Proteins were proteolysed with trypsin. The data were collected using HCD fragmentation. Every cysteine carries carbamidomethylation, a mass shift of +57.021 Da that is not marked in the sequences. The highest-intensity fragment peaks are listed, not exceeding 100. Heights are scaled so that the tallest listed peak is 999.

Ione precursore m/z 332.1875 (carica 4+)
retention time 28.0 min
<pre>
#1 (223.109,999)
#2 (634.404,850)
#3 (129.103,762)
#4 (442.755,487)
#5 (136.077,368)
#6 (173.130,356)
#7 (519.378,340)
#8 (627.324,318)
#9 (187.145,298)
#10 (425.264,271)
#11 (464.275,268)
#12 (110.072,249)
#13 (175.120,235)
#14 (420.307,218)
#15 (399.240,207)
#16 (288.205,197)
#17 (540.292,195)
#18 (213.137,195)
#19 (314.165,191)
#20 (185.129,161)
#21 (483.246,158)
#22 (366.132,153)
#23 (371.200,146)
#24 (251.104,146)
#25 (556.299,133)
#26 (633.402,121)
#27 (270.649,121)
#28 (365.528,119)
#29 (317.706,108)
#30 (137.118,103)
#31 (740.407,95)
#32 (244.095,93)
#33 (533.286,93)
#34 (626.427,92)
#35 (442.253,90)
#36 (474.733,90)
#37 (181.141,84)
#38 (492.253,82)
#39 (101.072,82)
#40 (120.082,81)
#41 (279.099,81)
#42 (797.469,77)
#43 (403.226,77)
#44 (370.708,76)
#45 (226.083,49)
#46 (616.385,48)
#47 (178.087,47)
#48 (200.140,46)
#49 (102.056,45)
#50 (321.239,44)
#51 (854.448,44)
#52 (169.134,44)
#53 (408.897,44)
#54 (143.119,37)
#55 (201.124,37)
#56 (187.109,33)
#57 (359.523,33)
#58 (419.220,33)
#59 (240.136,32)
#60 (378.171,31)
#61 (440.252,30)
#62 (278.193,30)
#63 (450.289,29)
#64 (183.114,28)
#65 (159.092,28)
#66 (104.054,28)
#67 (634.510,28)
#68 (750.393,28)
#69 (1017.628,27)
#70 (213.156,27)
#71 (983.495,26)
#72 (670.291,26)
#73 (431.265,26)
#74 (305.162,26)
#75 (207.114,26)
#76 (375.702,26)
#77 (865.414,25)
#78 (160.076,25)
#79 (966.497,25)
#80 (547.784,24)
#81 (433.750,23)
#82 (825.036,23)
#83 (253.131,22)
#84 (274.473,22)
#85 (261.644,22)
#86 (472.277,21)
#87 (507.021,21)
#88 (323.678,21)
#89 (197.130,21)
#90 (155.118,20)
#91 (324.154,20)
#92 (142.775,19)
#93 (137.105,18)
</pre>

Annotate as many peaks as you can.
y1+ (175.12) | y2+ (288.21) | y3+ (425.26) | y3++ (213.14) | y4+ (540.29) | y4++ (270.65) | y5+ (627.32) | y5++ (314.17) | y6+ (740.41) | y6++ (370.71) | y7+ (854.45) | y8+ (983.50) | y8++ (492.25) | y9++ (556.30) | y9+++ (371.20) | y10+++ (408.90) | b4+ (472.28) | y4-H2O++ (261.64) | y5-H2O++ (305.16) | y7-NH3++ (419.22) | y8-H2O++ (483.25) | y9-NH3++ (547.78) | b2-H2O+ (197.13) | a2+ (187.15) | imm. E (102.06) | imm. H (110.07)

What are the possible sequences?
TLKENLSDHLR
Match probability: 99%

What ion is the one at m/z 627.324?
The ion y5+ gives the peak at m/z 627.324; it corresponds to the last 5 residues (SDHLR), charge 1+.

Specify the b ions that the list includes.
b4.